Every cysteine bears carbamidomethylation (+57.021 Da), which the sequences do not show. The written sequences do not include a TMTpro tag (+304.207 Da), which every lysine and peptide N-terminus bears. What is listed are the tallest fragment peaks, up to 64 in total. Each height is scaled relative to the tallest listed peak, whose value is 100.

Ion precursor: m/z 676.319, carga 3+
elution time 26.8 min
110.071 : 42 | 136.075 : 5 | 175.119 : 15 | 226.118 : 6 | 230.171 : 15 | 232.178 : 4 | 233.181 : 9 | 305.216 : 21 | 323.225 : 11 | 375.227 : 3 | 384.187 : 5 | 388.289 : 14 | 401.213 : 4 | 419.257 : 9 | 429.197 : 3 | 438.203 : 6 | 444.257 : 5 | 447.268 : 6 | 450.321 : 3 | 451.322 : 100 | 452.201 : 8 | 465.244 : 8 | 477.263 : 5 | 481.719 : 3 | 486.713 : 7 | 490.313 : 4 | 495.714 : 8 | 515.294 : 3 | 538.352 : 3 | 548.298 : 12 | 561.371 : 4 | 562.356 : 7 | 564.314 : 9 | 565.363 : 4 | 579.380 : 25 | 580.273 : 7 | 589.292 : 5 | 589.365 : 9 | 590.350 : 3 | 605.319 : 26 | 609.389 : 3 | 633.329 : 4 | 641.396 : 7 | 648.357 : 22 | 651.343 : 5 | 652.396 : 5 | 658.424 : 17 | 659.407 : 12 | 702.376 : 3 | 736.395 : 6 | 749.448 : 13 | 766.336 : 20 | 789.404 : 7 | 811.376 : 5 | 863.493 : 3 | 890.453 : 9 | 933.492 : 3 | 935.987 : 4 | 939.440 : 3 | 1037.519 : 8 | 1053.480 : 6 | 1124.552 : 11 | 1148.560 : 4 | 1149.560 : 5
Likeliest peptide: CDADHSFTSLSTPER
P(correct): 99%
Formula: C78[13C]7H132N22[15N]2O31S | Theoretical neutral mass: 2025.9387 Da | Explained intensity: 30% | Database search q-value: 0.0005 | Species: Homo sapiens | Neutral mass: 2025.935 Da
Fragment matches:
110.071 : 42 [imm H] | 136.075 : 5 [?] | 175.119 : 15 [y1] | 226.118 : 6 [?] | 230.171 : 15 [?] | 232.178 : 4 [?] | 233.181 : 9 [?] | 305.216 : 21 [cleaved tag] | 323.225 : 11 [?] | 375.227 : 3 [?] | 384.187 : 5 [y3-NH3] | 388.289 : 14 [?] | 401.213 : 4 [y3] | 419.257 : 9 [?] | 429.197 : 3 [?] | 438.203 : 6 [?] | 444.257 : 5 [?] | 447.268 : 6 [?] | 450.321 : 3 [?] | 451.322 : 100 [?] | 452.201 : 8 [b5(2+)] | 465.244 : 8 [b1] | 477.263 : 5 [?] | 481.719 : 3 [?] | 486.713 : 7 [b6-H2O(2+)] | 490.313 : 4 [?] | 495.714 : 8 [b6(2+)] | 515.294 : 3 [?] | 538.352 : 3 [?] | 548.298 : 12 [?] | 561.371 : 4 [?] | 562.356 : 7 [?] | 564.314 : 9 [?] | 565.363 : 4 [?] | 579.380 : 25 [?] | 580.273 : 7 [b2] | 589.292 : 5 [y5] | 589.365 : 9 [?] | 590.350 : 3 [?] | 605.319 : 26 [?] | 609.389 : 3 [?] | 633.329 : 4 [?] | 641.396 : 7 [?] | 648.357 : 22 [?] | 651.343 : 5 [?] | 652.396 : 5 [?] | 658.424 : 17 [?] | 659.407 : 12 [?] | 702.376 : 3 [y6] | 736.395 : 6 [?] | 749.448 : 13 [?] | 766.336 : 20 [b4] | 789.404 : 7 [y7] | 811.376 : 5 [?] | 863.493 : 3 [?] | 890.453 : 9 [y8] | 933.492 : 3 [?] | 935.987 : 4 [?] | 939.440 : 3 [?] | 1037.519 : 8 [y9] | 1053.480 : 6 [?] | 1124.552 : 11 [y10] | 1148.560 : 4 [?] | 1149.560 : 5 [?]

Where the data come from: Sample organism: Homo sapiens. Recorded for this sample: material: cells. Digestion was done with trypsin. Fragmentation used: HCD.